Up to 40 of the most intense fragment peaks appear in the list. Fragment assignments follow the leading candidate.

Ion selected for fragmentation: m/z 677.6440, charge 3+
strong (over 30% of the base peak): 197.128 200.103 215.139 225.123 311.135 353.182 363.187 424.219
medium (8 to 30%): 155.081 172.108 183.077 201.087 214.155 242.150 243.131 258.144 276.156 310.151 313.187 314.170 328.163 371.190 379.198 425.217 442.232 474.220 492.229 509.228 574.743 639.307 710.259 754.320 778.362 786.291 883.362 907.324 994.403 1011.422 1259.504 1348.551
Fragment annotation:
ion	m/z
y_2 +EK	276.156
y_3 +S	363.187
y_4 +E	492.229
y_5 +F	639.307
y_6 +D	754.320
y_7 +E(+23.96)	907.324
y_9++ +LQ	574.743
y_11 +AE	1348.551
b_2 +EL	243.131
b_3 +Q	371.190
b_4 +A	442.232
y_2-H2O	258.144
y_4-H2O	474.220
y_10-H2O	1259.504
b_2-H2O	225.123
b_3-H2O	353.182
b_4-H2O	424.219
a_2	215.139
int. QA-CO	172.108
int. AE-H2O	183.077
int. QA	200.103
int. AE	201.087
int. LQ-CO	214.155
int. LQ	242.150
int. LQA	313.187
int. IAE	314.170
int. QAQ	328.163
Plausible peptides:
1. ELQAQIAELQEDFESEK with an aluminium ion in place of three protons (+23.958 Da); the site is not settled, probability 0.90
From protein: Myosin-10 (MYH10, P35580) | Location: 1115-1131 | Protein's organism: Homo sapiens | Observed mass: 2029.910 Da

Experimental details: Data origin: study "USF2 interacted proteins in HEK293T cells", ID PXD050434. The sample originates from Homo sapiens. GFP-USF2 overexpressed in HEK293T; GFP-Trap magnetic bead pull-down; eluates purified and analysed by LC-MS/MS on an Orbitrap Exploris 240. Conditions of this sample: strain: HEK293T; material: cells; genotype: overexpression of GFP-USF2; treatment: GFP-Trap pull-down (bait GFP-USF2); extract: GFP-Trap eluate. Digest: trypsin. Fragmentation was carried out by HCD, with Orbitrap Exploris 240 as the instrument.